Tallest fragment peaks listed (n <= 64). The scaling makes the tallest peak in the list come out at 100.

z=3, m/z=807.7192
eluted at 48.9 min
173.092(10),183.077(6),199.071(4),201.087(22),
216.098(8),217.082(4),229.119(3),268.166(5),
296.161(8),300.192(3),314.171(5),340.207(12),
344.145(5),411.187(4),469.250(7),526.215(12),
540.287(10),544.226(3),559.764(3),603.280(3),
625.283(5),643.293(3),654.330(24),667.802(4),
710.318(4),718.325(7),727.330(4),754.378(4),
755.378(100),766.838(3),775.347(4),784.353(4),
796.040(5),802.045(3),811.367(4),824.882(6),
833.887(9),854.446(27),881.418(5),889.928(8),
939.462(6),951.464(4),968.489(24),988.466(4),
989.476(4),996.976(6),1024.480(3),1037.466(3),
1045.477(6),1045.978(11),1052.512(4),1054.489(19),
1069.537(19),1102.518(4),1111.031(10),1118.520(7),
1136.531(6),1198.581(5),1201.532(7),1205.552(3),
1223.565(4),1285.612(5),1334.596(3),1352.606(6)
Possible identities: {"EAIDDVNK(+8)NESETNVTNAEGGAK(+8)": 0.99}
Error: +3.5 ppm; Bonds covered: 15 of 22; Organism: Drosophila melanogaster; Observed mass: 2420.136 Da
Fragment assignments:
| m/z | ion |
|---|---|
| 340.207 | y4 |
| 469.250 | y5 |
| 540.287 | y6 |
| 654.330 | y7 |
| 755.378 | y8 |
| 854.446 | y9 |
| 968.489 | y10 |
| 1069.537 | y11 |
| 1198.581 | y12 |
| 1285.612 | y13 |
| 889.928 | y17++ |
| 939.462 | y18++ |
| 996.976 | y19++ |
| 1054.489 | y20++ |
| 1111.031 | y21++ |
| 201.087 | b2 |
| 314.171 | b3 |
| 544.226 | b5 |
| 643.293 | b6 |
| 1136.531 | b10 |
| 1223.565 | b11 |
| 1352.606 | b12 |
| 727.330 | b13++ |
| 784.353 | b14++ |
| 833.887 | b15++ |
| 951.464 | y10-NH3 |
| 1052.512 | y11-NH3 |
| 881.418 | y17-NH3++ |
| 988.466 | y19-NH3++ |
| 1045.477 | y20-H2O++ |
| 1045.978 | y20-NH3++ |
| 1102.518 | y21-NH3++ |
| 183.077 | b2-H2O |
| 296.161 | b3-H2O |
| 411.187 | b4-H2O |
| 526.215 | b5-H2O |
| 625.283 | b6-H2O |
| 989.476 | b9-H2O |
| 1118.520 | b10-H2O |
| 559.764 | b10-H2O++ |
| 1205.552 | b11-H2O |
| 603.280 | b11-H2O++ |
| 1334.596 | b12-H2O |
| 667.802 | b12-H2O++ |
| 718.325 | b13-H2O++ |
| 775.347 | b14-H2O++ |
| 824.882 | b15-H2O++ |
| 173.092 | a2 |
| 802.045 | prec-NH3+++ |
| 199.071 | ES-H2O internal |
| 216.098 | TN internal |
| 217.082 | ES internal |
| 229.119 | ID internal |
| 344.145 | IDD internal |

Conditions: Organism(s): Drosophila melanogaster. Sample conditions: strain: S2R+; material: cells; silac mix: Hakai knockdown (heavy) vs lacZ control knockdown (light), forward. Protein cleavage by trypsin. MS instrument: Q Exactive Plus | fragmentation: HCD.